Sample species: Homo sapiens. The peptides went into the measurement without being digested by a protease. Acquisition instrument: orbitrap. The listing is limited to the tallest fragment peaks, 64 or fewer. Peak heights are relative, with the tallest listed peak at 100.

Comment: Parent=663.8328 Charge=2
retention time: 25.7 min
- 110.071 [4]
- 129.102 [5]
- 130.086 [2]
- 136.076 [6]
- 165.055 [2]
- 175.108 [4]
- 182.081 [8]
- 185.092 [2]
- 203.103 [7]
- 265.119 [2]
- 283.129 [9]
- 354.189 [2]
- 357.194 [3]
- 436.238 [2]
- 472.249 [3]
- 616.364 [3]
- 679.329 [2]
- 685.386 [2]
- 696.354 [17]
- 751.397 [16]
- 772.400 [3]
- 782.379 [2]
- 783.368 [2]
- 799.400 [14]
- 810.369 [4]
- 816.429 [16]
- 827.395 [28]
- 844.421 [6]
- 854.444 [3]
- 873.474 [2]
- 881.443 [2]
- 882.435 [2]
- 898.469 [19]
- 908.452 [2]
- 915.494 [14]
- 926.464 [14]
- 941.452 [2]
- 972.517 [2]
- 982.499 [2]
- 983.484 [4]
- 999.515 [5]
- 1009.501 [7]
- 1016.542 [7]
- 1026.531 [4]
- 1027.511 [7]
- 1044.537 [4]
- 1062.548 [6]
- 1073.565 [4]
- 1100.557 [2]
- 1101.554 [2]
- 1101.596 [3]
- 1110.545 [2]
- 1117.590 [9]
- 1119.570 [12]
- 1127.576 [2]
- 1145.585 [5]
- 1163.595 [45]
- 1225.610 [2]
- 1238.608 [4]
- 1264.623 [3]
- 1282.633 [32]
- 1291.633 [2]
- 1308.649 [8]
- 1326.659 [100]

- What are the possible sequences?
  TQRRGNMVTTY
Confidence: near certain

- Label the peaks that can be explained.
  136.076 is immonium Y, 182.081 is y1+, 265.119 is y2-H2O+, 283.129 is y2+, 357.194 is b6++, 472.249 is b8++, 696.354 is b6-NH3+, 816.429 is a7+, 827.395 is b7-NH3+, 844.421 is b7+, 926.464 is b8-NH3+, 941.452 is y8+, 1016.542 is a9+, 1026.531 is b9-H2O+, 1027.511 is b9-NH3+, 1044.537 is b9+, 1117.590 is a10+, 1127.576 is b10-H2O+, 1145.585 is b10+, 1225.610 is y10+, 1326.659 is p+

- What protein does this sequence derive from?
  DnaJ homolog subfamily B member 9 (DNAJB9, Q9UBS3), residues 207 to 217.

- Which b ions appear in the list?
  b6, b7, b8, b9 and b10.

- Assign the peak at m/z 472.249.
  For m/z 472.249, the assignment is b8++: the first 8 residues (TQRRGNMV), charge 2+.

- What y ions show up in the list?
  y1, y2, y8 and y10.